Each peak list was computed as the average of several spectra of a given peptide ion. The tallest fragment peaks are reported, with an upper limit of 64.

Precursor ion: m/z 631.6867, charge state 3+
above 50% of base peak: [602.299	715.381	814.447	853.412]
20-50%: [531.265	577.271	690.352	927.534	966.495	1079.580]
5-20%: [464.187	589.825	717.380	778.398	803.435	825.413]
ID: YHYILYIIVLAMQPR
How sure: 99%
Modified residues: none | Calculated monoisotopic mass: 1892.0382 Da | Share of listed intensity explained: 94% | Backbone bonds with an ion: 9 of 14 | Stretches of unproven order: Y1-Y3, M12-R15
Ion assignments: 531.265 [y(4)], 602.299 [y(5)], 715.381 [y(6)], 814.447 [y(7)], 927.534 [y(8)], 464.187 [b(3)], 577.271 [b(4)], 690.352 [b(5)], 853.412 [b(6)], 966.495 [b(7)], 1079.580 [b(8)], 589.825 [b(9)++], 825.413 [a(6)]

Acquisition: Biological source: Zea mays. Fragment ions were generated by CID.